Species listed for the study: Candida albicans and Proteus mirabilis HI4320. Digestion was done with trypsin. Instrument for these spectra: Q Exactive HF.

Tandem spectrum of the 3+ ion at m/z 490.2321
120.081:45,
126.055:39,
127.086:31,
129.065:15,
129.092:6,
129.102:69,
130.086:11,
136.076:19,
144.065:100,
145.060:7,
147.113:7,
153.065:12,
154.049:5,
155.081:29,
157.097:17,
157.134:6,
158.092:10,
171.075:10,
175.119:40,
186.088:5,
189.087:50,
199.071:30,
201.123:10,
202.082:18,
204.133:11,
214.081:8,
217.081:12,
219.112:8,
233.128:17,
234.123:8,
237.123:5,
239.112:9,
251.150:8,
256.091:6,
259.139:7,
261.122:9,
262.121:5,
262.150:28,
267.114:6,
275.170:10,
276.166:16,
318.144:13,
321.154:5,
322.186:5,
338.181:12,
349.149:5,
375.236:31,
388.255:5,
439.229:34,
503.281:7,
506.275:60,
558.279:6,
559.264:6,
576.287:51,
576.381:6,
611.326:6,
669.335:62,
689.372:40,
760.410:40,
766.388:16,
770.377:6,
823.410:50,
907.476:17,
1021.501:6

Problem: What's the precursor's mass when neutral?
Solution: By the relation M = (m/z − 1.00728) × 3, M is 1467.674 Da.

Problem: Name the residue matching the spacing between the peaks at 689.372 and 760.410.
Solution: Gap: 71.038 | Match: alanine (A) | Residue mass: 71.037

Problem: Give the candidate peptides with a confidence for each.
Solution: DTGSSNFALHTYR, probability 0.99

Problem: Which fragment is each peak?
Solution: imm(F) = 120.081; imm(Y) = 136.076; y_1-NH3 = 158.092; y_1 = 175.119; a_2 = 189.087; b_2-H2O = 199.071; b_2 = 217.081; b_3-H2O = 256.091; y_2-NH3 = 321.154; int ALH = 322.186; y_2 = 338.181; int SNF = 349.149; y_3 = 439.229; y_4-H2O = 558.279; y_4-NH3 = 559.264; y_4 = 576.287; y_5 = 689.372; y_6 = 760.410; y_7 = 907.476
Probably co-isolated: GVGPYMVTR (2+, m/z 490.25): b_2 = 157.097; y_2 = 276.166; y_3 = 375.236; y_4 = 506.275; y_5 = 669.335; y_6 = 766.388; y_7 = 823.410